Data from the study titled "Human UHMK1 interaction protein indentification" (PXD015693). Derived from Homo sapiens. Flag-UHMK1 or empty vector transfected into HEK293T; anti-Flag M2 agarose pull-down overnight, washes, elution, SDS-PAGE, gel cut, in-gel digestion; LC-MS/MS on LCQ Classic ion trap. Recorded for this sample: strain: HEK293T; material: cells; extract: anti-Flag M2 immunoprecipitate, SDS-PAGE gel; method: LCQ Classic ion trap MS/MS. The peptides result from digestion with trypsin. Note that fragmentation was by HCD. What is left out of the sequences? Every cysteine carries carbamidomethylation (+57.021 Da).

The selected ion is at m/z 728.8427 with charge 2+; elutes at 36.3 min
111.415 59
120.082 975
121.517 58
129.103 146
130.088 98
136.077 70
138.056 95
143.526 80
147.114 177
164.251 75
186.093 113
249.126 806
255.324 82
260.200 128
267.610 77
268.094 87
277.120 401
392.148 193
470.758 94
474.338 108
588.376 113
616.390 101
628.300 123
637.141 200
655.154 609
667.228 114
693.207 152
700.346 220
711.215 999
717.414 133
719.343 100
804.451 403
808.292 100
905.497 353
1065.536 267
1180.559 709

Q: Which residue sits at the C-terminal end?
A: It is lysine (K).

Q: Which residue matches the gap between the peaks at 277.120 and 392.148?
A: The spacing comes out at 115.028. That corresponds to aspartate (D), residue mass 115.027.

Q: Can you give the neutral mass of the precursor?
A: Result 1455.671 Da; calc: (m/z − 1.00728) × 2.

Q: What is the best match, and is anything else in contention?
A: FEDCTSENTLIK
How sure: near certain

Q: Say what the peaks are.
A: 120.082 is imm. F, 129.103 is y1-H2O, 130.088 is y1-NH3, 147.114 is y1, 249.126 is a2, 260.200 is y2, 277.120 is b2, 392.148 is b3, 474.338 is y4, 588.376 is y5, 717.414 is y6, 804.451 is y7, 905.497 is y8, 1065.536 is y9, 1180.559 is y10

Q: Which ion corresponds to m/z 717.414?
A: m/z 717.414 corresponds to y6, i.e. the last 6 residues (ENTLIK), charge 1+.

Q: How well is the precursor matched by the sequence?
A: +10.8 ppm, based on a calculated m/z of 728.8349.